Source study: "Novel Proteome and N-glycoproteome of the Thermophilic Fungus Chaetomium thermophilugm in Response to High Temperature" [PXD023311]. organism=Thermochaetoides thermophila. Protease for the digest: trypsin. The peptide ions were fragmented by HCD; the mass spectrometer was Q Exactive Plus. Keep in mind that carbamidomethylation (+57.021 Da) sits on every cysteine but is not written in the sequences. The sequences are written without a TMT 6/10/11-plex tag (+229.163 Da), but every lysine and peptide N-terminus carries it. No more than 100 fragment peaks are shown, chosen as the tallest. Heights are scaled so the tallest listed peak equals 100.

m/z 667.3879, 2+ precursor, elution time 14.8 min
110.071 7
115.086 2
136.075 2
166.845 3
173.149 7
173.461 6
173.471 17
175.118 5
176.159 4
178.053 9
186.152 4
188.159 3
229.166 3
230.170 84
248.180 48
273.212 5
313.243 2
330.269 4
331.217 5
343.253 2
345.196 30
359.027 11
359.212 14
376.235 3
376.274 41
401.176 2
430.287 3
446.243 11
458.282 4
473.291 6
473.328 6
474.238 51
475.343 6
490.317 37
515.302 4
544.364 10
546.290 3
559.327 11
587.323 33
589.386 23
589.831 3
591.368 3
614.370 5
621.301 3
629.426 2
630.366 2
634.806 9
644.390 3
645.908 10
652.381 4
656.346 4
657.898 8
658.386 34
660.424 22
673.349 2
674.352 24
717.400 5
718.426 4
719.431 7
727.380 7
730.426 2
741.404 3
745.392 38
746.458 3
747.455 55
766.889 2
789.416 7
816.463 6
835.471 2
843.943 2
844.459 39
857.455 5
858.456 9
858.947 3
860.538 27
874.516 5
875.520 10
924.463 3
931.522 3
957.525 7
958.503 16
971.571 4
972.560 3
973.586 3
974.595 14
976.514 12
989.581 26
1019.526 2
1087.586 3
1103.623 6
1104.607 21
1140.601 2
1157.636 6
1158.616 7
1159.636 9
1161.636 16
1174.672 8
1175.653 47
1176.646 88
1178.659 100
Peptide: DEISAVNK
Assignment confidence: secure, 99%
Runners-up: none in contention
Modified residues: only the fixed ones; Molecular formula: C52[13C]8H102N12[15N]2O19; Calculated monoisotopic mass: 1332.7655 Da; Precursor mass error: -3.2 ppm; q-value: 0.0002; Organism: Chaetomium thermophilum; Neutral mass: 1332.761 Da; Residues the ladder does not order: none
Peaks accounted for: 230.170 whole tag, 345.196 b1, 376.274 y1, 446.243 a2, 473.291 y2-NH3, 474.238 b2, 490.317 y2, 559.327 a3, 587.323 b3, 589.386 y3, 656.346 b4-H2O, 658.386 prec-H2O^2, 660.424 y4, 674.352 b4, 717.400 a5, 727.380 b5-H2O, 730.426 y5-NH3, 745.392 b5, 747.455 y5, 816.463 a6, 844.459 b6, 860.538 y6, 958.503 b7, 971.571 y7-H2O, 972.560 y7-NH3, 989.581 y7